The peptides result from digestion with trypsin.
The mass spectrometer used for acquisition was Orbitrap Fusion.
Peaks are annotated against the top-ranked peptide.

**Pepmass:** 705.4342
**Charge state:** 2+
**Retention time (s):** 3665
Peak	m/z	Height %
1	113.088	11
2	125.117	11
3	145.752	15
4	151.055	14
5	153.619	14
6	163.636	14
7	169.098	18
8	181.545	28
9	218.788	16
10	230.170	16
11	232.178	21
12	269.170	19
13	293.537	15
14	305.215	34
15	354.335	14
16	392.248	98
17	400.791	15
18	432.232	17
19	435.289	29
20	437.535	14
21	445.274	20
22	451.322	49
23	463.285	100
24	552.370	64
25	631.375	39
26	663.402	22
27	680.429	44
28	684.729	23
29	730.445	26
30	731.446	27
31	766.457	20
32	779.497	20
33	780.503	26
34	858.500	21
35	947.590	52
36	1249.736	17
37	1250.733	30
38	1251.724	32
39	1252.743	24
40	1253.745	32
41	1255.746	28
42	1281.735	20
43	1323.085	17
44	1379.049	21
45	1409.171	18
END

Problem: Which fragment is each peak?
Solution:
451.322  y1
552.370  y2
680.429  y4
947.590  y7
463.285  b2
730.445  b5
858.500  b7
663.402  y4-NH3
445.274  b2-H2O
435.289  a2
305.215  tag ion

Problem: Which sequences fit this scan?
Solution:
1. [TMTpro]-GTIGPAGTK[TMTpro] 95%

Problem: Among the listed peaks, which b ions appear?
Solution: b2, b5 and b7.

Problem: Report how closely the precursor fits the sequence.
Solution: The computed m/z is 705.4340; the error is therefore +0.2 ppm.

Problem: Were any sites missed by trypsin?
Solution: Count: 0.

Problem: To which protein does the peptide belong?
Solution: Otolin-1 (Otol1, Q4ZJM7), residues 193 to 201.